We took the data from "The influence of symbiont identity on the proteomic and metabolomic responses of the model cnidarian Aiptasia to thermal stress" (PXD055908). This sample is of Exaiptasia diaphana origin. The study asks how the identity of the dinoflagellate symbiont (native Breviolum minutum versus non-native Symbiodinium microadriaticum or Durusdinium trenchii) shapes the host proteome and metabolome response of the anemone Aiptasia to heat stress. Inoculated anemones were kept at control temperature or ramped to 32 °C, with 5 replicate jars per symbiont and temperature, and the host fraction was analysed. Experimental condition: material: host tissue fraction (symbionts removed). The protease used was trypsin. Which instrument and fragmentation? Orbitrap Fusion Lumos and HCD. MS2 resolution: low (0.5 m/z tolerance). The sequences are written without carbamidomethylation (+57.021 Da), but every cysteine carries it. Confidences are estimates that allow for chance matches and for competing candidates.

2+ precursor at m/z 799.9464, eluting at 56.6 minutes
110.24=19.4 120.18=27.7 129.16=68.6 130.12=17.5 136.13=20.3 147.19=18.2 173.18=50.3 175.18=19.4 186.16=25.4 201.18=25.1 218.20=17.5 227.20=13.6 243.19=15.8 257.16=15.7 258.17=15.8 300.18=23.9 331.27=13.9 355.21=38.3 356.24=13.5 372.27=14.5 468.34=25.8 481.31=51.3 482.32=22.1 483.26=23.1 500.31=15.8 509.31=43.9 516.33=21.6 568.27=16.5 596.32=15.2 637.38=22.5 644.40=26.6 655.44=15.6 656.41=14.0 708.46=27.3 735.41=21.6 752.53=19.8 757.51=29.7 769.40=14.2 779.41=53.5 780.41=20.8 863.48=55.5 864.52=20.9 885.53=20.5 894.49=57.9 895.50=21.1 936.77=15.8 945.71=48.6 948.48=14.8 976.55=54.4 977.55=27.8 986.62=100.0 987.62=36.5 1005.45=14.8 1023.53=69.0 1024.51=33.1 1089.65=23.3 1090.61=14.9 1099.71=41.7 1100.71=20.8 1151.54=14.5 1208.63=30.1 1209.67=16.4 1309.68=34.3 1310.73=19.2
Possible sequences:
- SIGNQITQLQNALAK 99%
Chemical formula: C68H119N21O23
Theoretical neutral mass: 1597.8788 Da
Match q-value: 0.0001
Protein match: Dolichyl-diphosphooligosaccharide--protein glycosyltransferase subunit 1 (A0A913YBF1)
Position in protein: 521-535
Species: Exaiptasia diaphana
Observed mass: 1597.878 Da
What each peak is: y9 986.62, y1-H2O 129.16, a2 173.18, y10 1099.71, b4-NH3 355.21, y9 M+1 987.62, y7 757.51, y6 644.40, b2 201.18, b5-NH3 483.26, y5 516.33, y10 M+1 1100.71, y8 885.53, y1 147.19, y2 218.20, b3 258.17, b5 500.31, b6-NH3 596.32, b4 372.27, y3 331.27, b4-NH3 M+1 356.24